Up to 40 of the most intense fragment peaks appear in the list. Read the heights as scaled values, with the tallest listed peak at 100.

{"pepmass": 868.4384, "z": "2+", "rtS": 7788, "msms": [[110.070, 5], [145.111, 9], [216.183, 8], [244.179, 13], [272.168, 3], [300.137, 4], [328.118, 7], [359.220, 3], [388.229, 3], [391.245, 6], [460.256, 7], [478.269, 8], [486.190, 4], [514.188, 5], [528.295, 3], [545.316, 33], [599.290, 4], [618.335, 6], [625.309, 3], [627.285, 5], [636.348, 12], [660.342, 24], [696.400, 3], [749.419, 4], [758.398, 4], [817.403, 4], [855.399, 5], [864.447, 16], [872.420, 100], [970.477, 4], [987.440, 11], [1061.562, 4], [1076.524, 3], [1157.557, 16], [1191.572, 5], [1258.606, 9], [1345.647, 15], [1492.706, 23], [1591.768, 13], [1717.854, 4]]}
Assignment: (itraq4)-VFSTGIDPDDWIAR, 0.99
Mods: an iTRAQ 4-plex tag on the N-terminus; Molecular formula: C76[13C]3H118N19[15N]O24; Calculated mass: 1734.8699 Da; Bond coverage: 9 of 13; Protein match: YbhB/YbcL family Raf kinase inhibitor-like protein (DN052_12595, A0A2W1KCW1); Protein positions: 6-19; Species: Acidithiobacillus ferrooxidans; Neutral mass: 1734.862 Da; Order not shown by the fragments: P8-D9, W11-R14
Interpreted peaks: 545.316 y4, 660.342 y5 +D, 872.420 y7 +PD, 987.440 y8 +D, 1157.557 y10 +GI, 1258.606 y11 +T, 1345.647 y12 +S, 1492.706 y13 +F, 244.179 b1 +(itraq4)-V, 391.245 b2 +F, 478.269 b3 +S, 636.348 b5 +TG, 749.419 b6 +I, 864.447 b7 +D, 1076.524 b9 +PD, 1191.572 b10 +D, 528.295 y4-NH3, 855.399 y7-NH3, 618.335 b5-H2O, 216.183 a1, 514.188 int(PDDW)

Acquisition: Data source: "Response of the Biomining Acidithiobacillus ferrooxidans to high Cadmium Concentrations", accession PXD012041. Taxonomy: Acidithiobacillus ferrooxidans ATCC 53993. Conditions of this sample: strain: ATCC 53993; material: cells; itraq mix: control (114), adapted to 100 mM CdSO4 (115), 60 min shock in 75 mM CdSO4 (116). Digestion: trypsin. The mass spectrometer used for acquisition was TripleTOF 5600.